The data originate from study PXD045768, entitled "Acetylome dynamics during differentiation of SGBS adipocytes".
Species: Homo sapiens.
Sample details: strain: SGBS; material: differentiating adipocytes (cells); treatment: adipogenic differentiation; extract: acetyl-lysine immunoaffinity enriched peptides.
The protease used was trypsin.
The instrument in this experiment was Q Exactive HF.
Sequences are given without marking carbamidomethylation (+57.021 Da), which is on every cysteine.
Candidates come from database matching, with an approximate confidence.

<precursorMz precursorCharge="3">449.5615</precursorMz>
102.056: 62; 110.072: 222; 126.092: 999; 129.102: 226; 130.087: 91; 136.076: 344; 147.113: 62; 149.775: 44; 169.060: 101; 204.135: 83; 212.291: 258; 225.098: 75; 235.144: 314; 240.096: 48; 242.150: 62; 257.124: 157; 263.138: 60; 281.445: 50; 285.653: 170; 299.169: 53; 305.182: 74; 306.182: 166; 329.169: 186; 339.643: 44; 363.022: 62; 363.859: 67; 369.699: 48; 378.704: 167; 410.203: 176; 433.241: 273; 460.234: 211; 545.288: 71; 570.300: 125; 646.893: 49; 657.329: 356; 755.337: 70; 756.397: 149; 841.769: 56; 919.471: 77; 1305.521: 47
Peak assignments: 102.06 = a(1), 110.07 = imm(H), 126.09 = imm(K(ac)-17), 129.10 = y(1)-18, 130.09 = y(1)-17, 136.08 = imm(Y), 147.11 = y(1), 169.06 = b(2)-18, 204.14 = y(2), 225.10 = int SH, 235.14 = int YV-28, 240.10 = b(3)-18, 242.15 = int AK(ac), 263.14 = int YV, 285.65 = y(6)^2, 299.17 = int GAK(ac), 305.18 = y(3), 329.17 = y(7)^2, 363.86 = y(10)^3, 369.70 = y(8)-18^2, 378.70 = y(8)^2, 410.20 = b(4)-18, 433.24 = y(5), 460.23 = y(9)^2, 545.29 = y(10)^2, 570.30 = y(6), 657.33 = y(7), 756.40 = y(8), 919.47 = y(9)
Top hit: EGAK(ac)YVSHGATGK [confident]
Modifications: acetylation on K4
Elemental formula: C58H91N17O20
Mass error: +0.0 ppm
Bonds covered: 9 of 12
Source protein: Argininosuccinate synthase (ASS1, P00966)
Location: 109-121
Neutral mass: 1345.663 Da
Order not shown by the fragments: E1-A3, G9-A10